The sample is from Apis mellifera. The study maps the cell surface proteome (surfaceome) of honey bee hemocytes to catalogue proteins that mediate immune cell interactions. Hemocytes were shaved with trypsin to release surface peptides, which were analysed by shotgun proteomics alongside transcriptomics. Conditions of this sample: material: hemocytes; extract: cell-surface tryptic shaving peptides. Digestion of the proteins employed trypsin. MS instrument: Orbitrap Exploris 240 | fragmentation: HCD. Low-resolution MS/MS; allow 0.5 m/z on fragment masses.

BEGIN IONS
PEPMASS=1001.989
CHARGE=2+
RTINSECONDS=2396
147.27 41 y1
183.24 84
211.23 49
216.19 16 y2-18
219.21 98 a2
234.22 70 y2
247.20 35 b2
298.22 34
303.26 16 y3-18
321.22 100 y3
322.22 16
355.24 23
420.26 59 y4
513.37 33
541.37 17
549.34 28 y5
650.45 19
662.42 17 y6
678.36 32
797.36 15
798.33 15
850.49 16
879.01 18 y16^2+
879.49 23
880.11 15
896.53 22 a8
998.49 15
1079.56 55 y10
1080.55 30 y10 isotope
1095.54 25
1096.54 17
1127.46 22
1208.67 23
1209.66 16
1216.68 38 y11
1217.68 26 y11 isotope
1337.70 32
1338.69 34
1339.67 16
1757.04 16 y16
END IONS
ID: FVPISGWHGDNMLEVSSK (almost certain)
Modifications: none
Monoisotopic mass: 2001.9618 Da
Bonds covered: 9 of 17
Neutral mass: 2001.963 Da
Residues whose order the peaks leave open: F1-V2, P3-W7, G9-M12